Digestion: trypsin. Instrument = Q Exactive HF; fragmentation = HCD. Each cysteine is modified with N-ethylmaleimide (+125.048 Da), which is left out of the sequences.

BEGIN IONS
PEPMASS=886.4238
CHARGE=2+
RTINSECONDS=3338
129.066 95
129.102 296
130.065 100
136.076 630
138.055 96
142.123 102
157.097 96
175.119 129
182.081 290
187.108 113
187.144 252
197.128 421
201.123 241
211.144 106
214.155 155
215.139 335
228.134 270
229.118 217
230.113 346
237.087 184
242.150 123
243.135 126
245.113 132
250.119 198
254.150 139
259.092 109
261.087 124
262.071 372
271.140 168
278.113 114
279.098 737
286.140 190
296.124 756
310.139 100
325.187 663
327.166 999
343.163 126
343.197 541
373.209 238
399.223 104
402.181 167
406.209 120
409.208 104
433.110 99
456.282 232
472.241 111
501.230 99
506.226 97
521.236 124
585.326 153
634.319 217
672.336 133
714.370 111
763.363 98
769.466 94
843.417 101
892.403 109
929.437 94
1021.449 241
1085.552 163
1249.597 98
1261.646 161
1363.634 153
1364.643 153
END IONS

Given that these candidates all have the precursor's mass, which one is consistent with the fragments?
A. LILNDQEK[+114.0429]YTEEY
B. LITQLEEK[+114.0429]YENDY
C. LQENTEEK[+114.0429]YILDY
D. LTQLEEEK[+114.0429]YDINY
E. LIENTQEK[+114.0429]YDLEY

D, sequence LTQLEEEK[+114.0429]YDINY. b and y ion matches: 1 for A, 2 for B, 2 for C, 12 for D and 1 for E.

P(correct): 99%
Marked peaks: y2 (296.12), y2-NH3 (279.10), b3-H2O (325.19), imm Y (136.08), b3 (343.20), b2-H2O (197.13), internal TQ (230.11), b2 (215.14), y1 (182.08), internal IN (228.13), a2 (187.14), internal DI-CO (201.12), b4 (456.28), internal DI (229.12), internal K[+114.0429]YDI (634.32), b8 (1085.55), internal QL-CO (214.16), b10 isotope (1364.64), b5 (585.33), b10 (1363.63), internal LE (243.14), internal DIN (343.16), internal K[+114.0429]YD (521.24), internal QL (242.15), internal K[+114.0429]Y (406.21), y2-H2O (278.11), internal TQLE (472.24), b6 (714.37), internal EE (259.09), y3 (409.21), b7 (843.42), internal EEK[+114.0429] (501.23), y4-H2O (506.23), y6 (929.44)